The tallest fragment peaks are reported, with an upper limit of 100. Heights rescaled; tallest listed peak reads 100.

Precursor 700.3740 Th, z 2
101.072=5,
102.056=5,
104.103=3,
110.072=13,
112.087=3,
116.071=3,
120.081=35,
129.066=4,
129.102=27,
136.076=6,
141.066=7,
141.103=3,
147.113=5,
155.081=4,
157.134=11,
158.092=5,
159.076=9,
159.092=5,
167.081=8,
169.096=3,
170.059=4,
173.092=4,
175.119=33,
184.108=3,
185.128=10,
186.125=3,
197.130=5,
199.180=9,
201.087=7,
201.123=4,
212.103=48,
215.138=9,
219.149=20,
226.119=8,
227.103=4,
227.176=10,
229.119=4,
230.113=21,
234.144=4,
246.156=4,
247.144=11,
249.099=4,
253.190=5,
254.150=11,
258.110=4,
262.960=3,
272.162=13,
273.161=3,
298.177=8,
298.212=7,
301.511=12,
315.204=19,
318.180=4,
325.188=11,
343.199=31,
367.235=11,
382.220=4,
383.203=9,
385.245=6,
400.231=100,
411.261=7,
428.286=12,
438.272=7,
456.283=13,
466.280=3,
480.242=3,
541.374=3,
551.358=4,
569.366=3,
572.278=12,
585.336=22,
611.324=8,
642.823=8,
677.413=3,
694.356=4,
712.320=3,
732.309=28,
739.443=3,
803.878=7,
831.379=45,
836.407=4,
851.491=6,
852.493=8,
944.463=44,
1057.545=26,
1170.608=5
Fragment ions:
- imm Q, 101.072
- imm R-NH3, 112.087
- b2-H2O, 141.066
- int(AL-CO), 157.134
- y1-NH3, 158.092
- b2, 159.076
- y1, 175.119
- int(AL), 185.128
- int(LL-CO), 199.180
- b3-H2O, 212.103
- int(PQ), 226.119
- int(LL), 227.176
- b3, 230.113
- int(SAL-H2O), 254.150
- int(SAL), 272.162
- int(ALL), 298.212
- a4, 315.204
- b4-H2O, 325.188
- b4, 343.199
- y3-H2O, 382.220
- y3-NH3, 383.203
- int(SALL), 385.245
- y3, 400.231
- a5, 428.286
- b5-H2O, 438.272
- b5, 456.283
- a6, 541.374
- b6-H2O, 551.358
- b6, 569.366
- y5, 572.278
- y6, 732.309
- y7, 831.379
- y8, 944.463
- y9, 1057.545
Putative peptide: ASALLIVC[Carbamidomethyl]GDPQR (99%)
Modified residues: carbamidomethylation on C8
Calculated mass: 1398.7289 Da
Intensity explained: 62%
Neutral mass: 1398.733 Da
Order not fixed by the main ion series: A1-S2, G9-D10, P11-Q12

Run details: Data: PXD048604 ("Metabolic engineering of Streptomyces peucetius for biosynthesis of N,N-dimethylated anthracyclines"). This one is from Streptomyces peucetius subsp. caesius. Digestion enzyme: trypsin. Instrument = Q Exactive HF; fragmentation = HCD.